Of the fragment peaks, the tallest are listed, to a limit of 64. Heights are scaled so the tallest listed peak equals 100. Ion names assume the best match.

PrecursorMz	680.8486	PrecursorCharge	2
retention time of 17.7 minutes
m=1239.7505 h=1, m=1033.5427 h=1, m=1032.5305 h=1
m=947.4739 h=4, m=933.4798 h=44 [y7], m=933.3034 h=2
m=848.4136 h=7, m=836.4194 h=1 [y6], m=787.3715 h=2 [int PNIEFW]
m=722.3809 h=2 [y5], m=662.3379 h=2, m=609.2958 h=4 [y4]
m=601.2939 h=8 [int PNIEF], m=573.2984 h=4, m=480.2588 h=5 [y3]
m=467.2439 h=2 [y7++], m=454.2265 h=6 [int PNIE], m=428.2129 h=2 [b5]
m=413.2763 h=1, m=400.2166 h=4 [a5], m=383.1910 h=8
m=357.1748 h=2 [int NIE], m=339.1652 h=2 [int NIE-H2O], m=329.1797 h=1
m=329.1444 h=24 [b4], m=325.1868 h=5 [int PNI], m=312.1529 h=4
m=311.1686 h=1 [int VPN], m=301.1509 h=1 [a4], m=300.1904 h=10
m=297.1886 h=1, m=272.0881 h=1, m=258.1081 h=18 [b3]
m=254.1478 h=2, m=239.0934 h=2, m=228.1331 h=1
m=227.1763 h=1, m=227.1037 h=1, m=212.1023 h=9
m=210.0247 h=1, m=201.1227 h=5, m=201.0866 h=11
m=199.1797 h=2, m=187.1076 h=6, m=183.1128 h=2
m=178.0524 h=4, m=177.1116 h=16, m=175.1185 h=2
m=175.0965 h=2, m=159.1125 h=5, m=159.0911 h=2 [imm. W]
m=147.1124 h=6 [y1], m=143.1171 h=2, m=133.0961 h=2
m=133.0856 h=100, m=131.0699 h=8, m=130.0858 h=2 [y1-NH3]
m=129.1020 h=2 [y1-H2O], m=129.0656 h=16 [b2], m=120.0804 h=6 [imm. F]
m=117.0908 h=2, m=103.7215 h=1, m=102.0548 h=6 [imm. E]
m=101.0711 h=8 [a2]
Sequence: GAEAVPNIEFWK
Certainty: 99%
Alternative assignments: nothing close
Error: +0.3 ppm
Share of listed intensity explained: 43%
Backbone bonds with an ion: 9 of 11
From protein: Autophagy-related protein 27 (DDB_G0279059, Q54XB6)
Protein's organism: Dictyostelium discoideum
Likely also present: SVLLVWSEEAVK, charge 2, m/z 680.38; its peaks: b2 187.1076, b3 300.1904, b4 413.2763, y6 662.3379, y7 848.4136, y8 947.4739

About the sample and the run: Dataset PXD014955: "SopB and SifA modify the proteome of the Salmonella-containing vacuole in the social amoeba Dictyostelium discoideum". Species in the dataset: Dictyostelium discoideum and Salmonella enterica subsp. enterica serovar Typhimurium str. 14028S. Conditions of this sample: fraction: gel slice 1. The proteins were cleaved with trypsin. The peptide ions were fragmented by HCD; the mass spectrometer was Q Exactive.